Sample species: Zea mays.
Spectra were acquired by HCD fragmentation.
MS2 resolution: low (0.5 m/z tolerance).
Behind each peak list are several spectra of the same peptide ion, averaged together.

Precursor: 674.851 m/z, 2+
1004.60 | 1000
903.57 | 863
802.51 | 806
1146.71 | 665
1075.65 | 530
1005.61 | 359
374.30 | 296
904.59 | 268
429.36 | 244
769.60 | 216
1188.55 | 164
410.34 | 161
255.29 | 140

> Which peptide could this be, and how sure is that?
- TTAATTLDEAQVK (prob. 99%)

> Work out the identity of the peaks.
- y3, 374.30
- b5-NH3, 429.36
- y7, 802.51
- y8, 903.57
- y9, 1004.60
- y9 isotope, 1005.61
- y10, 1075.65
- y11, 1146.71

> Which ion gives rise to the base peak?
The signal at m/z 1004.60 corresponds to y9, namely the last 9 residues (TTLDEAQVK), charge 1+.

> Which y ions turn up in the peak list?
y3, y7, y8, y9, y10 and y11.